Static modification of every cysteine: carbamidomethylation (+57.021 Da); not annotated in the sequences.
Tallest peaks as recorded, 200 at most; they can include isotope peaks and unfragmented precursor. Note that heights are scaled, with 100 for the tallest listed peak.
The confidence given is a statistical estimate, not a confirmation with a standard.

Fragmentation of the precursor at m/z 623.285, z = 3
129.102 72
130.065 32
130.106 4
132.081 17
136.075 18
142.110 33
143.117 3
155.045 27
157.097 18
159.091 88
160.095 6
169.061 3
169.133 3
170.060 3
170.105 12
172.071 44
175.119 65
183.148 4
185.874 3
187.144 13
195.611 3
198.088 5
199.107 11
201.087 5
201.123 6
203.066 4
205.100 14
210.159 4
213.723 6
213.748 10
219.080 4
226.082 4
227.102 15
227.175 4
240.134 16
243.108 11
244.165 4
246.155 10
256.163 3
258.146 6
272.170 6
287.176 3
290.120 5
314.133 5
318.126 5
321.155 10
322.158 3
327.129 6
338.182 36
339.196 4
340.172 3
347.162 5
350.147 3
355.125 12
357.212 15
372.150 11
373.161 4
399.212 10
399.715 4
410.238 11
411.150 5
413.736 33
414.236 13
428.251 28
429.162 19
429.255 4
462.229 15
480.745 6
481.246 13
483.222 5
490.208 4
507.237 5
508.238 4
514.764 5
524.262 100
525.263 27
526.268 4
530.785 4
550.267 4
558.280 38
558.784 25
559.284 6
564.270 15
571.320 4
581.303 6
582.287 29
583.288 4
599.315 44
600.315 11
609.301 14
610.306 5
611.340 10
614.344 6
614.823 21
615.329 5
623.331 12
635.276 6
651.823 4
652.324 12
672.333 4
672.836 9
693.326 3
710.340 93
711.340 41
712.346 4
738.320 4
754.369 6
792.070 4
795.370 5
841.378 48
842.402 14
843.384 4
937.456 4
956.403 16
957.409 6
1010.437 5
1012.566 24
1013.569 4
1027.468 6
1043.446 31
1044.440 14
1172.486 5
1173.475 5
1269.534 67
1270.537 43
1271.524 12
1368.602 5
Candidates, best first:
1) GNAEKVPESDMWWYR [0.99]
Molecular formula: C84H118N22O25S
Calculated monoisotopic mass: 1866.8359 Da
Protein's organism: Dreissena polymorpha
Observed mass: 1866.833 Da
Order not fixed by the main ion series: G1-N2
Fragment assignments:
- 175.119: y1
- 338.182: y2
- 524.262: y3
- 710.340: y4
- 841.378: y5
- 956.403: y6
- 1043.446: y7
- 1172.486: y8
- 1269.534: y9
- 635.276: y9^2+
- 1368.602: y10
- 172.071: b2
- 243.108: b3
- 372.150: b4
- 599.315: b6
- 1027.468: b10
- 321.155: y2-NH3
- 507.237: y3-NH3
- 347.162: y4-NH3^2+
- 155.045: b2-NH3
- 226.082: b3-NH3
- 355.125: b4-NH3
- 483.222: b5-NH3
- 581.303: b6-H2O
- 582.287: b6-NH3
- 340.172: b7-NH3^2+
- 1010.437: b10-NH3
- 571.320: a6
- 199.107: int. PE-CO
- 201.087: int. AE
- 203.066: int. SD
- 227.102: int. PE
- 240.134: int. EK-H2O
- 258.146: int. EK
- 314.133: int. PES
- 318.126: int. MW
- 350.147: int. WY
- 357.212: int. EKV
- 428.251: int. AEKV
- 429.162: int. PESD
- 136.075: Y immonium
- 159.091: W immonium
- 160.095: W immonium M+1
- 322.158: y2-NH3 M+1
- 429.255: int. AEKV M+1
- 525.263: y3 M+1
- 526.268: y3 M+2
- 583.288: b6-NH3 M+1
- 600.315: b6 M+1
- 711.340: y4 M+1
- 712.346: y4 M+2
- 957.409: y6 M+1
- 1044.440: y7 M+1
- 1270.537: y9 M+1

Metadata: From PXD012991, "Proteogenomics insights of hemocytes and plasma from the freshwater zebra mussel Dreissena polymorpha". The sample material stems from Dreissena polymorpha. enzyme=trypsin. Tandem mass spectra were obtained on Q Exactive.